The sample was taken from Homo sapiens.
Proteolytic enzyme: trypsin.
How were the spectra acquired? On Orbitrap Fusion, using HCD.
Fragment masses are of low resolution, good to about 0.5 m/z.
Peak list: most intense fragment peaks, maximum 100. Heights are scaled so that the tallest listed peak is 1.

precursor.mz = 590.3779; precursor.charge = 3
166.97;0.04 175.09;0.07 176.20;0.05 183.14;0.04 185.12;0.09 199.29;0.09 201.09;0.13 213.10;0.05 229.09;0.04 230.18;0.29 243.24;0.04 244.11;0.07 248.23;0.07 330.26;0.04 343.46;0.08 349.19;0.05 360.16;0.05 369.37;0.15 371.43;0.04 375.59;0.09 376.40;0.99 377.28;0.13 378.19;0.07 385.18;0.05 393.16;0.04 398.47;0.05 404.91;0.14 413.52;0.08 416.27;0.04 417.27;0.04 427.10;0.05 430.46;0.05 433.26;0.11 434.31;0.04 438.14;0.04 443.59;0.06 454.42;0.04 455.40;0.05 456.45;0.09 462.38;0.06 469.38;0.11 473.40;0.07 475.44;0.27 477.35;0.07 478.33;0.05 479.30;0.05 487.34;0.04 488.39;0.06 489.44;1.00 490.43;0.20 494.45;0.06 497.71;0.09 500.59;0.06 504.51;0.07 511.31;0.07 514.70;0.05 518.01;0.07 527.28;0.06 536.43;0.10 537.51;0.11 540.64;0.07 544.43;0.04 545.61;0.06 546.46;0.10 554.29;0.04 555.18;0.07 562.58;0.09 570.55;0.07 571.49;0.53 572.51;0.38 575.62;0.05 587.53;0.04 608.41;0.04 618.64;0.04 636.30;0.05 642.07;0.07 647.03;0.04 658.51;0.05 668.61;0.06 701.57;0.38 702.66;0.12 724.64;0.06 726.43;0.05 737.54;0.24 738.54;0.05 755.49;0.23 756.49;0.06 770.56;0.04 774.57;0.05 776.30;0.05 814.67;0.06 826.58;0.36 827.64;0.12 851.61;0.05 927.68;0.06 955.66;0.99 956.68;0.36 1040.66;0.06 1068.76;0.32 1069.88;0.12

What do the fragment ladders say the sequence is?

Neutral precursor mass: 1768.112 Da, from m/z 590.3779 at charge 3+.

y series, read from the C-terminus, beginning at water plus a proton (19.018):
y1 376.40: +357.38 = K(+229.16)
y2 489.44: +113.04 = L/I
y4 701.57: +212.13 = perhaps D + P, or L/I + V (order unknown)
y5 814.67: +113.10 = L/I
From: last y ion; to: whole peptide (MH+); difference: 954.45 = a gap (residues unknown)

Take a proton (1.007) as the start and read the b series from the N-terminus:
b2 456.45: +455.44 = perhaps E + P, or L/I + L/I, after taking off the terminal +229.16 (order unknown)
b3 571.49: +115.04 = D
b4 668.61: +97.12 = P
b5 755.49: +86.88 = S
b6 826.58: +71.09 = A
b7 955.66: +129.08 = E
b8 1068.76: +113.10 = L/I

Result: <gap 455.44>DPSAEL<gap 212.13>LK(tmt), incomplete where a mass is shown. L = Leu or Ile.

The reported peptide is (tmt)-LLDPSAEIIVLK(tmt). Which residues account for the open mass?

455.44 = (tmt)-LL (calculated 455.331)
212.13 = IV (calculated 212.152)
The peptide's calculated mass is 1768.112 Da.

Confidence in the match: 0.99
Peak identities:
mz,ion
376.40,y(1)
489.44,y(2)
701.57,y(4)
814.67,y(5)
456.45,b(2)
571.49,b(3)
668.61,b(4)
755.49,b(5)
826.58,b(6)
955.66,b(7)
1068.76,b(8)
570.55,y(3)-18
737.54,b(5)-18
404.91,b(6)-18^2
469.38,b(7)-18^2
377.28,y(1) 13C
490.43,y(2) 13C
702.66,y(4) 13C
738.54,b(5)-18 13C
756.49,b(5) 13C
827.64,b(6) 13C
956.68,b(7) 13C
1069.88,b(8) 13C